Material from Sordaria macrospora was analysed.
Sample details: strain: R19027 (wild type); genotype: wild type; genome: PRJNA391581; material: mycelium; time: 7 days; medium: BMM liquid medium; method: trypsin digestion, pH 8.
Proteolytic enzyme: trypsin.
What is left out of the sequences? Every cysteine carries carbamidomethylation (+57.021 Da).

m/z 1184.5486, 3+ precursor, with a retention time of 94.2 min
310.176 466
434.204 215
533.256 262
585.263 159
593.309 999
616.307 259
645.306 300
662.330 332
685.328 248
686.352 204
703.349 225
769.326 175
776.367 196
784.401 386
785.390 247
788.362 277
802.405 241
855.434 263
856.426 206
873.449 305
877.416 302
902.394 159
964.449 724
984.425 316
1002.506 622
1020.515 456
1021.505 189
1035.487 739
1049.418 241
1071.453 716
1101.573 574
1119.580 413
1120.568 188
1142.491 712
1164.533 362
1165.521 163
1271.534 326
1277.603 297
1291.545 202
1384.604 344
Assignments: 310.176: y2 | 434.204: b4 | 585.263: b6-NH3 | 616.307: internal PISGFN | 685.328: b7-H2O | 703.349: b7 | 769.326: y5 | 784.401: b8-H2O | 785.390: b8-NH3 | 802.405: b8 | 855.434: b9-H2O | 856.426: b9-NH3 | 873.449: b9 | 984.425: y7 | 1002.506: b10-H2O | 1020.515: b10 | 1071.453: y8 | 1101.573: b11-H2O | 1119.580: b11 | 1142.491: y9 | 1271.534: y10 | 1384.604: y11
Top hit: VGYNPATVAFVPISGFNGDNM[Oxidation]LEASTNCPW[Oxidation]YK (confidence 0.35)
Measured neutral mass: 3550.624 Da